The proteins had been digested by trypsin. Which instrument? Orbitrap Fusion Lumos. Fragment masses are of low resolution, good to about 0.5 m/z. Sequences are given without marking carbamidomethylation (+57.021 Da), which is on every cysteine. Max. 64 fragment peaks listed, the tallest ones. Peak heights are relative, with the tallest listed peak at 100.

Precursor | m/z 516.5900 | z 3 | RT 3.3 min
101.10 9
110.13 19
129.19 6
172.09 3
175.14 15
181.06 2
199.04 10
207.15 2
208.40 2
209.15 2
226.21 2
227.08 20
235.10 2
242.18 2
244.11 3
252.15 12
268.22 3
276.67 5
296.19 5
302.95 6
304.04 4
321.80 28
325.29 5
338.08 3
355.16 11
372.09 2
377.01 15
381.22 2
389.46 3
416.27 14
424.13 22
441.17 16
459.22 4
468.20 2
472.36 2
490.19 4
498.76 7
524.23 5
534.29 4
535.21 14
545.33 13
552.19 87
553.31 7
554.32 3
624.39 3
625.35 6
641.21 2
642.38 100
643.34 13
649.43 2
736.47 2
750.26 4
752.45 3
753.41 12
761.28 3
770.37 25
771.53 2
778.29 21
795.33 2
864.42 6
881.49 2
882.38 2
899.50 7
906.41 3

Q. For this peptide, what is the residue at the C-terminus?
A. R, arginine.

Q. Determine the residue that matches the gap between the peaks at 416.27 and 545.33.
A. The gap equals 129.06 and corresponds to glutamate (E), which has a residue mass of 129.04.

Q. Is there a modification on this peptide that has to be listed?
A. No, none to report.

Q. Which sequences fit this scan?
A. HNGDQPEQPELKR
Est. probability: 99%

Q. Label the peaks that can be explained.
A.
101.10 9 n/a
110.13 19 immonium H
129.19 6 n/a
172.09 3 n/a
175.14 15 y1
181.06 2 n/a
199.04 10 n/a
207.15 2 n/a
208.40 2 n/a
209.15 2 n/a
226.21 2 n/a
227.08 20 n/a
235.10 2 b2-NH3
242.18 2 n/a
244.11 3 n/a
252.15 12 b2
268.22 3 n/a
276.67 5 b5^2
296.19 5 n/a
302.95 6 n/a
304.04 4 n/a
321.80 28 y5^2
325.29 5 b6^2
338.08 3 n/a
355.16 11 n/a
372.09 2 n/a
377.01 15 n/a
381.22 2 n/a
389.46 3 n/a
416.27 14 y3
424.13 22 b4
441.17 16 n/a
459.22 4 n/a
468.20 2 n/a
472.36 2 n/a
490.19 4 n/a
498.76 7 y8^2
524.23 5 a5
534.29 4 n/a
535.21 14 b5-NH3
545.33 13 y4
552.19 87 b5
553.31 7 b5 M+1
554.32 3 n/a
624.39 3 y5-H2O
625.35 6 y5-NH3
641.21 2 n/a
642.38 100 y5
643.34 13 y5 M+1
649.43 2 n/a
736.47 2 n/a
750.26 4 n/a
752.45 3 y6-H2O
753.41 12 y6-NH3
761.28 3 b7-NH3
770.37 25 y6
771.53 2 y6 M+1
778.29 21 b7
795.33 2 n/a
864.42 6 n/a
881.49 2 y7-H2O
882.38 2 n/a
899.50 7 y7
906.41 3 b8

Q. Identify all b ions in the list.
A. b2, b4, b5, b6, b7 and b8.

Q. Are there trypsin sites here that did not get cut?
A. 1; cleavage was missed after K12.

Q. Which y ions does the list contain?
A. y1, y3, y4, y5, y6, y7 and y8.

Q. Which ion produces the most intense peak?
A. The ion y5 gives the peak at m/z 642.38; it corresponds to the last 5 residues (PELKR), charge 1+.